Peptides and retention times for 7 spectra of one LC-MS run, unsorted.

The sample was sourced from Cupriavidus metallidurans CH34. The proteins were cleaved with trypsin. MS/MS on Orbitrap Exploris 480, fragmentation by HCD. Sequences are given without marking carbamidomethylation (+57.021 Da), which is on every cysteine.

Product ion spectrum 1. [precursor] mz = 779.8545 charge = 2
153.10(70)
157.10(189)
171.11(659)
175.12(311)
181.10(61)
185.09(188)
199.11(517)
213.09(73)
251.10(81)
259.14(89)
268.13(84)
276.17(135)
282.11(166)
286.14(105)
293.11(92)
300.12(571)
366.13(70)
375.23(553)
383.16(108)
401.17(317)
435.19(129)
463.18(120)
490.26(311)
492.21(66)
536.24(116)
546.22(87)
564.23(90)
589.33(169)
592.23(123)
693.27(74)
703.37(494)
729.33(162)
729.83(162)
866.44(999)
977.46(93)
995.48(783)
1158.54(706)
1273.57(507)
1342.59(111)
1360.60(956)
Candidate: TPSDYEYNVDVTR
Confidence: almost certain
Fragment matches: {"157.10": "int. PS-CO", "171.11": "a2+", "175.12": "y1+", "181.10": "b2-H2O+", "185.09": "int. PS", "199.11": "b2+", "259.14": "y2-NH3+", "268.13": "b3-H2O+", "276.17": "y2+", "282.11": "int. PSD-H2O", "286.14": "b3+", "293.11": "int. YE", "300.12": "int. PSD", "366.13": "int. SDY", "375.23": "y3+", "383.16": "b4-H2O+", "401.17": "b4+", "463.18": "int. PSDY", "490.26": "y4+", "492.21": "int. YNVD", "546.22": "b5-H2O+", "564.23": "b5+", "589.33": "y5+", "592.23": "int. PSDYE", "693.27": "b6+", "703.37": "y6+", "729.33": "y12++", "729.83": "y12++ iso1", "866.44": "y7+", "977.46": "y8-H2O+", "995.48": "y8+", "1158.54": "y9+", "1273.57": "y10+", "1342.59": "y11-H2O+", "1360.60": "y11+"}
RT: 52.3 min

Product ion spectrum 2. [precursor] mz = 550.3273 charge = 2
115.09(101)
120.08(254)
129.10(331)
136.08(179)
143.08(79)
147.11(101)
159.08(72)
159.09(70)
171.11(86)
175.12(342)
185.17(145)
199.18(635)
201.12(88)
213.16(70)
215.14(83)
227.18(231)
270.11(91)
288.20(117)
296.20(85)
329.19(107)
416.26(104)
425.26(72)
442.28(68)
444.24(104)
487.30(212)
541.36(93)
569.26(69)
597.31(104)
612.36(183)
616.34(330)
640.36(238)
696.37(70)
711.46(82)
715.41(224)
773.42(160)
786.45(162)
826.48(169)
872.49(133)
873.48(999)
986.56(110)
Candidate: LLSAVEAGLAR
Confidence: almost certain
Fragment matches: {"159.08": "int. SA", "171.11": "int. AV", "175.12": "y1+", "199.18": "a2+", "201.12": "int. LS", "227.18": "b2+", "296.20": "b3-H2O+", "416.26": "y4+", "487.30": "y5+", "616.34": "y6+", "715.41": "y7+", "786.45": "y8+", "873.48": "y9+", "986.56": "y10+"}
RT: 72.2 min

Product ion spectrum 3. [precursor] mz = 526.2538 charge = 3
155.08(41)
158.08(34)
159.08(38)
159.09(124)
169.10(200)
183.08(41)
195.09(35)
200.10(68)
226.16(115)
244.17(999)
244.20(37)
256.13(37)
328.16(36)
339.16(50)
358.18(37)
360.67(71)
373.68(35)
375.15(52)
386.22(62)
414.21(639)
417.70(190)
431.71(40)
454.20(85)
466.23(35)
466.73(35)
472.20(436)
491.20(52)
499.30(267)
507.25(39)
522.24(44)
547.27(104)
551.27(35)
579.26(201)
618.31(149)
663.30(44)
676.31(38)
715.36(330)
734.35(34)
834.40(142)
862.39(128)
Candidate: AQQHGGPWPASTDPK
Confidence: almost certain
Fragment matches: {"155.08": "int. GP", "159.08": "int. AS", "159.09": "immonium W", "169.10": "int. PA", "183.08": "b2-NH3+", "195.09": "int. HG", "200.10": "b2+", "226.16": "y2-H2O+", "244.17": "y2+", "256.13": "int. PAS", "328.16": "b3+", "358.18": "y7++", "431.71": "b8++", "472.20": "int. PASTD", "522.24": "b5+", "547.27": "y5+", "551.27": "a6+", "579.26": "b6+", "618.31": "y6+", "676.31": "b7+", "715.36": "y7+", "834.40": "a8+", "862.39": "b8+"}
RT: 30.3 min

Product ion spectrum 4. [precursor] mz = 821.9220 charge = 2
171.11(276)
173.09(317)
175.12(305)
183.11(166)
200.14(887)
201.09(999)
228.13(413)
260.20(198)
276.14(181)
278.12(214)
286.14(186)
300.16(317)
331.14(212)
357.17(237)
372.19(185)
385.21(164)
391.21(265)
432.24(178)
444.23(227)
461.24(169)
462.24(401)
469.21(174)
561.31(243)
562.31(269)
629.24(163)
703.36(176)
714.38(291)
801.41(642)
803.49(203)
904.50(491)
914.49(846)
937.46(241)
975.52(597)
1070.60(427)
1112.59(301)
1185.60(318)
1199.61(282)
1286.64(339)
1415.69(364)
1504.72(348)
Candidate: LGCLSHAMLTAEAIR
Confidence: almost certain
Fragment matches: {"171.11": "b2+", "175.12": "y1+", "331.14": "b3+", "385.21": "int. AEAI", "444.23": "b4+", "904.50": "y8+", "975.52": "y9+", "1112.59": "y10+", "1199.61": "y11+"}
RT: 80.1 min

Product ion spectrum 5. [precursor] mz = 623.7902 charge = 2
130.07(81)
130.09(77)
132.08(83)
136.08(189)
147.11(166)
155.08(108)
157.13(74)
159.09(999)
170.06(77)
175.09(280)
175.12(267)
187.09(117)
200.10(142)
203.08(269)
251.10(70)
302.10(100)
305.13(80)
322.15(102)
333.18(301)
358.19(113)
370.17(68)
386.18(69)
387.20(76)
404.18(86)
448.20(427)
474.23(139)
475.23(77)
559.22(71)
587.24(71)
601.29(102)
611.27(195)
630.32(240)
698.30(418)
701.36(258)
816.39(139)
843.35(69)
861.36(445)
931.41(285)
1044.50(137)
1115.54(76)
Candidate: MALDDAGVSPDR
Confidence: almost certain
Fragment matches: {"175.09": "a2+", "175.12": "y1+", "203.08": "b2+", "302.10": "int. DDA", "370.17": "y3-NH3+", "387.20": "y3+", "474.23": "y4+", "630.32": "y6+", "701.36": "y7+", "816.39": "y8+", "931.41": "y9+", "1044.50": "y10+", "1115.54": "y11+"}
RT: 48.1 min

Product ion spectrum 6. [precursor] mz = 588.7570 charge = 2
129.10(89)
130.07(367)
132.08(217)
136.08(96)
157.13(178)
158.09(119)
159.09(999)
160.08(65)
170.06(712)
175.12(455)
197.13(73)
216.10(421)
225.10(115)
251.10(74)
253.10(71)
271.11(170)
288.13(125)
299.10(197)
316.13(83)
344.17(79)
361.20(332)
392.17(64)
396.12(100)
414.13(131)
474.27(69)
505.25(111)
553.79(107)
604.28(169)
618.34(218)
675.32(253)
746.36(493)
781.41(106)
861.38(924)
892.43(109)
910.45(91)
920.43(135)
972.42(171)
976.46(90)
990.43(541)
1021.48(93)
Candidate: WEDAANEWR
Confidence: almost certain
Fragment matches: {"158.09": "y1-NH3+", "159.09": "immonium W", "175.12": "y1+", "288.13": "a2+", "316.13": "b2+", "344.17": "y2-NH3+", "361.20": "y2+", "604.28": "y4+", "675.32": "y5+", "746.36": "y6+", "861.38": "y7+", "972.42": "y8-H2O+", "990.43": "y8+"}
RT: 50.4 min

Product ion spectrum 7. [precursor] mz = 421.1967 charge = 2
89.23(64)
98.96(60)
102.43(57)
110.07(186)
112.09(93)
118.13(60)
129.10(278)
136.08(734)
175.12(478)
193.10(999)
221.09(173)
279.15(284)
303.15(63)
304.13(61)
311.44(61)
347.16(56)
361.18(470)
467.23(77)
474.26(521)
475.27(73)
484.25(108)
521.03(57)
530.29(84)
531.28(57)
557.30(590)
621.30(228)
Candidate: GYM(ox)IADR
Confidence: almost certain
Fragment matches: {"112.09": "immonium R-NH3", "136.08": "immonium Y", "175.12": "y1+", "193.10": "a2+", "221.09": "b2+", "304.13": "b3-CH4SO+", "361.18": "y3+", "474.26": "y4+", "557.30": "y5-CH4SO+", "621.30": "y5+"}
RT: 26.0 min